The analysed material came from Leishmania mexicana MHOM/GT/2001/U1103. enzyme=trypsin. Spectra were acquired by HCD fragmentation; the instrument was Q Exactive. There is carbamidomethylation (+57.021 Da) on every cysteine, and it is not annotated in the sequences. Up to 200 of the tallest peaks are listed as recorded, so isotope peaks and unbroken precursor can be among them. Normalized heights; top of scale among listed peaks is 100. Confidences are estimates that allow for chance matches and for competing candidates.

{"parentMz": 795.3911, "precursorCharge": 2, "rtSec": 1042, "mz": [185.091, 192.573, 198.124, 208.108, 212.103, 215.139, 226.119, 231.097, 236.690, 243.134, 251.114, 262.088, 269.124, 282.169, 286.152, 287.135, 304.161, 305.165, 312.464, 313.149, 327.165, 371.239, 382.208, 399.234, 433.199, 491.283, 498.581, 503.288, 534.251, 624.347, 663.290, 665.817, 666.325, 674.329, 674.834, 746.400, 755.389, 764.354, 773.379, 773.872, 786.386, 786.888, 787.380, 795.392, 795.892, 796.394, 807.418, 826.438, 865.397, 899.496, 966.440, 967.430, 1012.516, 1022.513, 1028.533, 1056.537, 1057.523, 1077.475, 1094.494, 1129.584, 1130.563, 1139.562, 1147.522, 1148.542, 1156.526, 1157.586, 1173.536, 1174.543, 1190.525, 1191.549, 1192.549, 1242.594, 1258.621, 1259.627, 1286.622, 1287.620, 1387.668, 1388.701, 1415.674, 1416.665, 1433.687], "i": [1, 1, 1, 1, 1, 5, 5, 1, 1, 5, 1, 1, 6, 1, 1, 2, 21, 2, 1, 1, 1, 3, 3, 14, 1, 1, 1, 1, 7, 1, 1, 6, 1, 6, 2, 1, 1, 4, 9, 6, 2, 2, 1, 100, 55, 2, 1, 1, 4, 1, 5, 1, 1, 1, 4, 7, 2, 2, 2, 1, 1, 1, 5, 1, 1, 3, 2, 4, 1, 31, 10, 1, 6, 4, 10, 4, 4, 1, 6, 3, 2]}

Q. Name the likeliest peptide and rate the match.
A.
#1 LERPQTTTETEER (prob. 99%)

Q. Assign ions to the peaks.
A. 795.39 = prec++, 795.89 = prec++ 13C, 1191.55 = y10+, 304.16 = y2+, 399.23 = b3+, 1286.62 = b11+, 1192.55 = y10+ 13C, 534.25 = y4+, 1056.54 = b9+, 1258.62 = a11+, 665.82 = y11-NH3++, 674.33 = y11++, 1415.67 = b12+, 966.44 = y8+, 226.12 = internal-PQ, 215.14 = a2+, 243.13 = b2+, 1387.67 = a12+, 1287.62 = b11+ 13C, 865.40 = y7+, 1028.53 = a9+, 1259.63 = a11+ 13C, 371.24 = a3+, 382.21 = b3-NH3+, 1157.59 = b10+, 786.39 = prec-H2O++, 1173.54 = y10-H2O+, 796.39 = prec++ 13C2, 287.14 = y2-NH3+, 1077.48 = y9-NH3+, 786.89 = prec-H2O++ 13C, 674.83 = y11++ 13C, 1094.49 = y9+, 305.17 = y2+ 13C, 624.35 = b5+, 1129.58 = a10+, 1139.56 = b10-H2O+, 433.20 = y3+, 327.17 = internal-PQT, 286.15 = y2-H2O+, 663.29 = y5+, 826.44 = b7+, 198.12 = internal-PQ-CO, 231.10 = internal-TE

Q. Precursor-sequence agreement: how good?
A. The theoretical m/z is 795.3919, which gives an error of -1.0 ppm.